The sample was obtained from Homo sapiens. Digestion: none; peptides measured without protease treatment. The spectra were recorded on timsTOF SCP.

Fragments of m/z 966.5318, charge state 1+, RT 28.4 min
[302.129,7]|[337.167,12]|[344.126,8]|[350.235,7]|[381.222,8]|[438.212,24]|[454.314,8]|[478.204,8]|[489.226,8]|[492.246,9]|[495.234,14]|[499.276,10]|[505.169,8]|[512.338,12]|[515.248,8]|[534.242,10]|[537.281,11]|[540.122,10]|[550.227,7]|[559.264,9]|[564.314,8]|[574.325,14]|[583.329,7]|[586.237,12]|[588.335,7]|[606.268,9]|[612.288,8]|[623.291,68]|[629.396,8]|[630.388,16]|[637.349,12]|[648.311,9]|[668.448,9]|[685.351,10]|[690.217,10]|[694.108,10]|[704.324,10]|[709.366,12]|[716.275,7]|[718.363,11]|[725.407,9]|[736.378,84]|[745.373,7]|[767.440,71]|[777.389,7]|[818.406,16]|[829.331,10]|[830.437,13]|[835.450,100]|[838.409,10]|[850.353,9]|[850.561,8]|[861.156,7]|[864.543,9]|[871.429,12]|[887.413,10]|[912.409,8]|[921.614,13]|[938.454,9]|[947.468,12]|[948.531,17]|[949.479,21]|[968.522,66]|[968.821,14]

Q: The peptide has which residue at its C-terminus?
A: L/I = leucine or isoleucine.

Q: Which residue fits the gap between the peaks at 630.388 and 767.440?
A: Gap 137.052: histidine (H), residue mass 137.059.

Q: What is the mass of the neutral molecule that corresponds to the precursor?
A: Neutral mass: 965.525 Da; formula: (m/z − 1.00728) × 1.

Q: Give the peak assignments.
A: y6 630.388, y7 767.440, b3 337.167, b4 438.212, b5 495.234, b6 623.291, b7 736.378, b8 835.450, b5-NH3 478.204, b6-NH3 606.268, b7-H2O 718.363, b8-NH3 818.406, prec-H2O 948.531

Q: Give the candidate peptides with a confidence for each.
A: AQHTGQLVL - firm

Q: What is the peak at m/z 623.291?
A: m/z 623.291 is assigned as b6, that is, the first 6 residues (AQHTGQ), charge 1+.

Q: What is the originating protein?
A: Protein arginine N-methyltransferase 2 (PRMT2, P55345), residues 173 to 181.

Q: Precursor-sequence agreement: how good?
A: Theoretical m/z 966.5367; mass error -5.1 ppm.